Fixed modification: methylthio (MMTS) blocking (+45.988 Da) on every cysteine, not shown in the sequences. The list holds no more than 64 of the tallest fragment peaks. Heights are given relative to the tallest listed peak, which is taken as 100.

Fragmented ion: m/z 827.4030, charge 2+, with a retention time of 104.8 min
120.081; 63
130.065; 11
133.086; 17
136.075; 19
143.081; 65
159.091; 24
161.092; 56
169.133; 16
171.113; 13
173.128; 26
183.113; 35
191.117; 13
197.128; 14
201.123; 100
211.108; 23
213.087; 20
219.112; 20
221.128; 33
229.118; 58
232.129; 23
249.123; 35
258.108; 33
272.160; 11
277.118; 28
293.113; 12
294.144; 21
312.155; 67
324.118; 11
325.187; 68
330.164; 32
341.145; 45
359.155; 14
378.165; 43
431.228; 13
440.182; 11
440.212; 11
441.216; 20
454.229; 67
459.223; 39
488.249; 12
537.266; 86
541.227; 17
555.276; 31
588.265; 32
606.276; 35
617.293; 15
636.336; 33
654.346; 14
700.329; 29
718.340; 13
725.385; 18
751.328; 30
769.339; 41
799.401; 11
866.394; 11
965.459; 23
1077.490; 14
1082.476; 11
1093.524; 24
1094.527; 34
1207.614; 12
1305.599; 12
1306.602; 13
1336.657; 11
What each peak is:
161.092,y2 +AA
232.129,y3 +A
229.118,b2 +EV
330.164,b3 +T
606.276,b5 +FE
769.339,b6 +Y
866.394,b7 +P
965.459,b8 +V
1093.524,b9 +Q
143.081,y2-18
211.108,b2-18
312.155,b3-18
459.223,b4-18
588.265,b5-18
751.328,b6-18
1305.599,b11-18
201.123,a2
272.160,internal TVA
325.187,internal PVQ
341.145,internal QET-18
359.155,internal QET
378.165,internal TFE
440.182,internal FEY
454.229,internal PVQE
488.249,internal YPVQ
541.227,internal TFEY
555.276,internal PVQET
654.346,internal PVQETV
120.081,imm. F
136.075,imm. Y
1306.602,b11-18 iso1
Candidate: EVTFEYPVQETVAAA 99%
Modifications: none
Monoisotopic mass: 1652.7934 Da
Precursor error: -1.2 ppm
Backbone bonds with an ion: 9 of 14
Residues the ladder does not order: E1-V2, F4-E5, E10-V12

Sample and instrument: The sample is from Marchantia polymorpha. Digestion was done with trypsin. The spectra come from Orbitrap Exploris 480, and fragmentation was by HCD.